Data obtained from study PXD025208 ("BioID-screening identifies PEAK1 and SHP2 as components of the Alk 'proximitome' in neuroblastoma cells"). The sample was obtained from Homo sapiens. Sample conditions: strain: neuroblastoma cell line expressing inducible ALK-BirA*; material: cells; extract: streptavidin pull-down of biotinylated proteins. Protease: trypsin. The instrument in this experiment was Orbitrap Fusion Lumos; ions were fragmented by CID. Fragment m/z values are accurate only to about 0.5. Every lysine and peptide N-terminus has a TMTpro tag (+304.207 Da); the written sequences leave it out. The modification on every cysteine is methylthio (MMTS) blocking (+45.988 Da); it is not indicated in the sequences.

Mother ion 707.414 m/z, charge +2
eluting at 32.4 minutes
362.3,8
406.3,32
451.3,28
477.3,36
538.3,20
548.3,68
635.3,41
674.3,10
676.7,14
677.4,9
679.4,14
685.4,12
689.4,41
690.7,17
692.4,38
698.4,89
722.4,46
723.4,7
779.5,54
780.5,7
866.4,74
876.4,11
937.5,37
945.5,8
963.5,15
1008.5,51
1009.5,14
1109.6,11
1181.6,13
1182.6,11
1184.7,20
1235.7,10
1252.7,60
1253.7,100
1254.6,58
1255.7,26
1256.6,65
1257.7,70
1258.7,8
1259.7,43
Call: TAASGPSSK [very strong, 99%]
Elemental formula: C48[13C]14H106N12[15N]4O20
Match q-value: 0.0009
Protein match: Striated muscle preferentially expressed protein kinase (SPEG, Q15772)
Stretches of unproven order: P6-S7
Peak identities: y1 +K 451.3; y2 +S 538.3; y4 +PS 722.4; y5 +G 779.5; y6 +S 866.4; y7 +A 937.5; y8 +A 1008.5; b1 +T 406.3; b2 +A 477.3; b3 +A 548.3; b4 +S 635.3; b5 +G 692.4; b7 +PS 876.4; b8 +S 963.5; b5-H2O 674.3; b8-H2O 945.5; parent-H2O++ 698.4; y4 isotope 723.4; y5 isotope 780.5; y8 isotope 1009.5